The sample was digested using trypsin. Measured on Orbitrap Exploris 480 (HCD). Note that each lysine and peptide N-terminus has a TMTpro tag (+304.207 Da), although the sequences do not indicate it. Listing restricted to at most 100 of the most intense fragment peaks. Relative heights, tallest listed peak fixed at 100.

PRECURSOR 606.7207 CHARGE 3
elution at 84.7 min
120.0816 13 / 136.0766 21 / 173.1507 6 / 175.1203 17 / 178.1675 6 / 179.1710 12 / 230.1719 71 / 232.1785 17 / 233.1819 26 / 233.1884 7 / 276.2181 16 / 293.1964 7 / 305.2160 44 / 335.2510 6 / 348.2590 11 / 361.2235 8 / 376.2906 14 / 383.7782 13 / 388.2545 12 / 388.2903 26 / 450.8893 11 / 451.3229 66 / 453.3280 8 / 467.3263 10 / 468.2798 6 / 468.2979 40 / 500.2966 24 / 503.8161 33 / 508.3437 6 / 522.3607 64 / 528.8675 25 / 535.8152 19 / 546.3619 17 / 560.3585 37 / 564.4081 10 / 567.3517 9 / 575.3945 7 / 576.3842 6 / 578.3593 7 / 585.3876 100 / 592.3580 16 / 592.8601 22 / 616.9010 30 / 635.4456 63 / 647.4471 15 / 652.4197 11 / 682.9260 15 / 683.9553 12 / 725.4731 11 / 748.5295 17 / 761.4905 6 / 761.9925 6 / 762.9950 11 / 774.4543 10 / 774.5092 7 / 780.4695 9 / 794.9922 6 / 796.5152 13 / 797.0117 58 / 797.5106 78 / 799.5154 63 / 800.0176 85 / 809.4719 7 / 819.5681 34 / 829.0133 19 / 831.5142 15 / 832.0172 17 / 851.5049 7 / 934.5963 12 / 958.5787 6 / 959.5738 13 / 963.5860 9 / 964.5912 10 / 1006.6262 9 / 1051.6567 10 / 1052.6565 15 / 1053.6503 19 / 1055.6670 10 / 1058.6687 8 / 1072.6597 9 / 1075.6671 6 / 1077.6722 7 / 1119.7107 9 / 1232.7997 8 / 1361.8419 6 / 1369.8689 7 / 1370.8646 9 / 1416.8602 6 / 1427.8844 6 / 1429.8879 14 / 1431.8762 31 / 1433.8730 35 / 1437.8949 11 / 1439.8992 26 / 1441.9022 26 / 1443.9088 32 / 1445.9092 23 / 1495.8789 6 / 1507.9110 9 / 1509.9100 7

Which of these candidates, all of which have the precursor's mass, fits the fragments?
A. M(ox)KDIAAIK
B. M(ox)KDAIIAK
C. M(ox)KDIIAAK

M(ox)KDAIIAK (B).

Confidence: 0.99
Peak annotations: 585.3876 [precursor-CH4SO+++], 451.3229 [y1], 522.3607 [y2], 635.4456 [y3], 305.2160 [tag ion], 819.5681 [y5], 500.2966 [b3++], 592.8601 [b5++ iso1], 535.8152 [b4++], 748.5295 [y4], 592.3580 [b5++], 683.9553 [y7++], 934.5963 [y6], 1119.7107 [b5-CH4SO], 1006.6262 [b4-CH4SO], 1232.7997 [b6-CH4SO]